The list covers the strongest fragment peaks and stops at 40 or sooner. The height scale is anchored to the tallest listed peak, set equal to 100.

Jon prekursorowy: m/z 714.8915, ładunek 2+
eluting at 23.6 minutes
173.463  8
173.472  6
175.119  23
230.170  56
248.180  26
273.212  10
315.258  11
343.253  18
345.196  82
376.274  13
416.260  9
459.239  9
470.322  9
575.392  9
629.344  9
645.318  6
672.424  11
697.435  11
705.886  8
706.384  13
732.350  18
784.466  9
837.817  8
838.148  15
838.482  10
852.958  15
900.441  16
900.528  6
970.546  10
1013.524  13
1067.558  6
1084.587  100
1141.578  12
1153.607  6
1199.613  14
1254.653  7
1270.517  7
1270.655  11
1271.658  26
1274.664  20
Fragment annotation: 175.119 y1 | 416.260 y3 | 697.435 y6 | 784.466 y7 | 970.546 y8 | 1084.587 y9 | 345.196 b1 | 459.239 b2 | 645.318 b3 | 732.350 b4 | 900.441 b6 | 1013.524 b7 | 1141.578 b8 | 1067.558 y9-NH3 | 705.886 precursor-H2O^2 | 706.384 precursor-NH3^2 | 230.170 tag ion
Call: [+229.1629]-N[+0.9840]NWSPALQIR [0.99]
Molecular formula: C61[13C]4H102N17[15N]O18
Precursor mass error: -2.8 ppm
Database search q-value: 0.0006
Protein: E2 ubiquitin-conjugating enzyme (CTHT_0013270, G0S1E1)
Protein positions: 94-103

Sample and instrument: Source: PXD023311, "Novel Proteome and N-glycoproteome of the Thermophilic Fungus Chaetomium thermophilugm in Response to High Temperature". Species: Thermochaetoides thermophila. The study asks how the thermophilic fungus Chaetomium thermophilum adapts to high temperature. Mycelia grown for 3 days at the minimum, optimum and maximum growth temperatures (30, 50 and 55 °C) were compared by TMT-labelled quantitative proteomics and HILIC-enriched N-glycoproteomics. Sample conditions: strain: CGMCC 3.17990; material: mycelium; medium: CCM medium; time: 3 days growth; temperature: 30, 50 and 55 °C mixed in one TMT set; fraction: 10. Protease used: trypsin. Recorded with HCD fragmentation (instrument: Q Exactive Plus).